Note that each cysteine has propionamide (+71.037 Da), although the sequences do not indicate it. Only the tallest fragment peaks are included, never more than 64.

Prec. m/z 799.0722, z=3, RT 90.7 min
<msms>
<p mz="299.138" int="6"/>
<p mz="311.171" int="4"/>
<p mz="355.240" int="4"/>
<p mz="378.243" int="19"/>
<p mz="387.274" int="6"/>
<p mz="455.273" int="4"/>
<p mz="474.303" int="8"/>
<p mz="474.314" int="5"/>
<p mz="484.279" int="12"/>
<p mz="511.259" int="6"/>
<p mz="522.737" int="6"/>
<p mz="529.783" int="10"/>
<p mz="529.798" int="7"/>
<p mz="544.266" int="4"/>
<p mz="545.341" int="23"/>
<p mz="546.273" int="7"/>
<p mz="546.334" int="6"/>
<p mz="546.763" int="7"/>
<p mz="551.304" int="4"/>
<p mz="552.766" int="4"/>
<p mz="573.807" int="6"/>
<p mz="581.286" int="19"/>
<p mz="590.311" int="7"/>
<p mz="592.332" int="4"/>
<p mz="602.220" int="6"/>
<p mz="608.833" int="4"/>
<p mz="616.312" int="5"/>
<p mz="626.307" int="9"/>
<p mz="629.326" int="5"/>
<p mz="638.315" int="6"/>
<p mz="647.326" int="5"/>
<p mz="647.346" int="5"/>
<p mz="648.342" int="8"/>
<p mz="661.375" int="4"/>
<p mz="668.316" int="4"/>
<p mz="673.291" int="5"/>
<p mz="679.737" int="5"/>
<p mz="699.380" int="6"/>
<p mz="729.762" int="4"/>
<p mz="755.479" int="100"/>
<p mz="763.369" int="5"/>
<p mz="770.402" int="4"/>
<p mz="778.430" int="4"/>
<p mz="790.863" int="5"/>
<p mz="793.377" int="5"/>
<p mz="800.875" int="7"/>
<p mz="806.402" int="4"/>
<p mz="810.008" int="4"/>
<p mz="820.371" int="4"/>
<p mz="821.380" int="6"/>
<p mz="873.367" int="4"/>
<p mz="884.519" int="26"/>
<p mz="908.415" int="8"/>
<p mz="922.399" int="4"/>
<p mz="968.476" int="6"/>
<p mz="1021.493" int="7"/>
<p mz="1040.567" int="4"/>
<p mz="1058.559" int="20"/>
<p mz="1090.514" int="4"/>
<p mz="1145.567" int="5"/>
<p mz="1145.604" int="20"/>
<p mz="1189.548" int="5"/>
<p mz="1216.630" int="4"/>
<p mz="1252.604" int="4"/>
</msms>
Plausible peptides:
#1 LQLEYCSLSAASCEPLASVLR: 99%
Modified residues: only the fixed ones; Matched intensity: 55%; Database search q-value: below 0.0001; Source protein: Ribonuclease inhibitor (RNH1, P13489); Taxon: Homo sapiens; Observed mass: 2394.195 Da
Peak labels:
- 387.274: y_3
- 474.303: y_4
- 545.341: y_5
- 755.479: y_7
- 378.243: y_7^2
- 884.519: y_8
- 1058.559: y_9
- 529.783: y_9^2
- 1145.604: y_10
- 1216.630: y_11
- 608.833: y_11^2
- 355.240: b_3
- 484.279: b_4
- 647.346: b_5
- 821.380: b_6
- 908.415: b_7
- 1021.493: b_8
- 1040.567: y_9-H2O
- 629.326: b_5-H2O
- 1090.514: b_9-H2O

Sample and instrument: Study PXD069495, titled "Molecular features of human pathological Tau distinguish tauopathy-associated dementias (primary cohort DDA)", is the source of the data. Source species: Homo sapiens. Recorded for this sample: material: cerebral cortex; clinical group: chronic traumatic encephalopathy; extract: sarkosyl-insoluble fraction. Digestion protease: trypsin. Measured on timsTOF Pro.